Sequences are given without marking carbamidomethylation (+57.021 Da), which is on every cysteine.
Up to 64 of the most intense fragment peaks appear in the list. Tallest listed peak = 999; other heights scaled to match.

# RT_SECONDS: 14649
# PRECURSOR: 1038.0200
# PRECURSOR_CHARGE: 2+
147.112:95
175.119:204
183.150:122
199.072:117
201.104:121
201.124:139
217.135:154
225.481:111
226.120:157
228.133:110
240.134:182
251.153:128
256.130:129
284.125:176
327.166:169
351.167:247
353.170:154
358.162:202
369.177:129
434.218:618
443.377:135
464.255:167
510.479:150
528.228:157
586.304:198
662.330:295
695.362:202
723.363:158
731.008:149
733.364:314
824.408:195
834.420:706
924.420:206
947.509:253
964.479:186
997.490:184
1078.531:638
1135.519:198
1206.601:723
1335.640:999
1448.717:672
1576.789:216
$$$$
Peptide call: [Gln->pyro-Glu]-QKMQQLEQMLTALDQMR
Confidence in the match: high
Modifications: cyclisation to pyroglutamate on the N-terminus | Molecular formula: C86H147N25O28S3 | Calculated mass: 2074.0010 Da | Protein: Signal transducer and activator of transcription 3 (STAT3, P40763) | Protein's organism: Homo sapiens | Precursor neutral mass: 2074.025 Da | Order taken from the database: Q1-K2, M3-Q4, L13-D14, Q15-M16
Matched peaks: 175.12 is y1 +R, 434.22 is y3 +QM, 662.33 is y5 +LD, 733.36 is y6 +A, 834.42 is y7 +T, 947.51 is y8 +L, 1078.53 is y9 +M, 1206.60 is y10 +Q, 1335.64 is y11 +E, 1448.72 is y12 +L, 1576.79 is y13 +Q, 240.13 is b2 +[Gln->pyro-Glu]-QK, 997.49 is b8, 353.17 is b3-H2O, 723.36 is b6-NH3

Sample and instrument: The sample was taken from Homo sapiens. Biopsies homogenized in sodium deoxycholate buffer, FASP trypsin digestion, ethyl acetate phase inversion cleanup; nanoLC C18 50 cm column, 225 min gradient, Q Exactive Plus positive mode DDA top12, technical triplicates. Experimental condition: material: colon mucosa biopsy (sigmoid); clinical group: healthy control; method: nanoLC C18, Q Exactive Plus, positive DDA, label-free. The protease here was trypsin. The data were collected using HCD fragmentation.